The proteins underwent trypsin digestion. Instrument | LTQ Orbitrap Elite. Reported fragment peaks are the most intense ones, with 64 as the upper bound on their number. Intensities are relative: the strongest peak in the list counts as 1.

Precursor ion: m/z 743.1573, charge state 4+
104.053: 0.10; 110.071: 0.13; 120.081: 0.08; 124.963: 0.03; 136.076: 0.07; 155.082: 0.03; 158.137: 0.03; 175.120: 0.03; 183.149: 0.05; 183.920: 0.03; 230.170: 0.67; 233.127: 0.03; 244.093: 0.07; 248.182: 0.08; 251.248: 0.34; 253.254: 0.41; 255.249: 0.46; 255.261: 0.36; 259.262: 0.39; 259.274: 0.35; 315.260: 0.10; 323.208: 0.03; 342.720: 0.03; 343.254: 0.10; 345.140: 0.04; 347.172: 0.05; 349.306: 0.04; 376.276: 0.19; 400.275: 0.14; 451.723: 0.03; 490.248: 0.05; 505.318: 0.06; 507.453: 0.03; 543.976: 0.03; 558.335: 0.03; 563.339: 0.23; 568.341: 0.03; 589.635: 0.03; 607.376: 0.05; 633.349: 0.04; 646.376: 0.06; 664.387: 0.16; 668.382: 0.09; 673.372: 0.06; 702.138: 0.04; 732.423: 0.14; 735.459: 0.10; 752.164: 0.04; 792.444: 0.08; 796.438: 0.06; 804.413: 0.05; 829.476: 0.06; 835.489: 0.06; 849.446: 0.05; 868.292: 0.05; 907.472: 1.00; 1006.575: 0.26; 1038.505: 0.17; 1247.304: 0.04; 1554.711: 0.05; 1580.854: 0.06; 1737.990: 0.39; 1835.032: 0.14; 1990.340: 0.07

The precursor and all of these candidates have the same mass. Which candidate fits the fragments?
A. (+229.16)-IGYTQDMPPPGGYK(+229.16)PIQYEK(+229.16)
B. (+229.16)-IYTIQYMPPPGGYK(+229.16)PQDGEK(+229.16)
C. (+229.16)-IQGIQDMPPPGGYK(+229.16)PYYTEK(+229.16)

Pick A, (+229.16)-IGYTQDMPPPGGYK(+229.16)PIQYEK(+229.16). Matches (b and y ions) = 14 for A, 4 for B and 3 for C.

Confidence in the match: confident
Fragment annotation: M immonium (104.053), Y immonium (136.076), internal PG (155.082), tag ion (230.170), internal QD (244.093), a1 (315.260), b1 (343.254), internal TQD (345.140), y1 (376.276), b2 (400.275), y2 (505.318), b3 (563.339), b4-H2O (646.376), b4 (664.387), y3 (668.382), internal PGGYK(+229.16) (732.423), b5 (792.444), y4 (796.438), internal PPGGYK(+229.16) (829.476), b6 (907.472), y6 (1006.575), b7 (1038.505), y11 (1737.990), y12 (1835.032)